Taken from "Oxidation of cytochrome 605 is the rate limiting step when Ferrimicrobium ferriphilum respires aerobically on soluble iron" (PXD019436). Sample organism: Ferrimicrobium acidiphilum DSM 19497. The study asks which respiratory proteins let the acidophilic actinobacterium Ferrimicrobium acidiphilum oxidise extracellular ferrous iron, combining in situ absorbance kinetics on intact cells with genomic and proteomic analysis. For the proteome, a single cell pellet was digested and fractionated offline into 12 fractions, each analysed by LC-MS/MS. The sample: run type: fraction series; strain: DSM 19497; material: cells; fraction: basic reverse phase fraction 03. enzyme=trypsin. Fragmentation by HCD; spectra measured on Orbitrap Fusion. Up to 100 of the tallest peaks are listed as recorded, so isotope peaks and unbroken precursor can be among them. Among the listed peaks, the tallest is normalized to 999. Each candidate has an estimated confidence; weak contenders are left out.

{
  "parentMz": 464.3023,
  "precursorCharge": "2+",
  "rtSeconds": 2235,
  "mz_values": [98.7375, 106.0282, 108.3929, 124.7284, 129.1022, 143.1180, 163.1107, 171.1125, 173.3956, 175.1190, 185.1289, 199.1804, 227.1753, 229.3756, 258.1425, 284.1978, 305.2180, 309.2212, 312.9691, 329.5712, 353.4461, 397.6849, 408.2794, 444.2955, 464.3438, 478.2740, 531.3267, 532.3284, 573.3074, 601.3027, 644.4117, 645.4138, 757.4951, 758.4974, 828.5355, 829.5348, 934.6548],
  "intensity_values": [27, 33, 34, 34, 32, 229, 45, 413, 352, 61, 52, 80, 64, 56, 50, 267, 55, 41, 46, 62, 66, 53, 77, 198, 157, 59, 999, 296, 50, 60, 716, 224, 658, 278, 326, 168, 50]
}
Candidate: VALLSGVLR, 0.99
Mods: none
Chemical formula: C42H78N12O11
Error: -1.4 ppm
Intensity explained: 78%
Protein's organism: Ferrimicrobium acidiphilum
Stretches of unproven order: G6-L8
Fragment ions: a2 at 143.1180; b2 at 171.1125; y1 at 175.1190; internal-AL at 185.1289; internal-LL-CO at 199.1804; internal-LL at 227.1753; b3 at 284.1978; y4 at 444.2955; y5 at 531.3267; y5 M+1 at 532.3284; y6 at 644.4117; y6 M+1 at 645.4138; y7 at 757.4951; y7 M+1 at 758.4974; y8 at 828.5355; y8 M+1 at 829.5348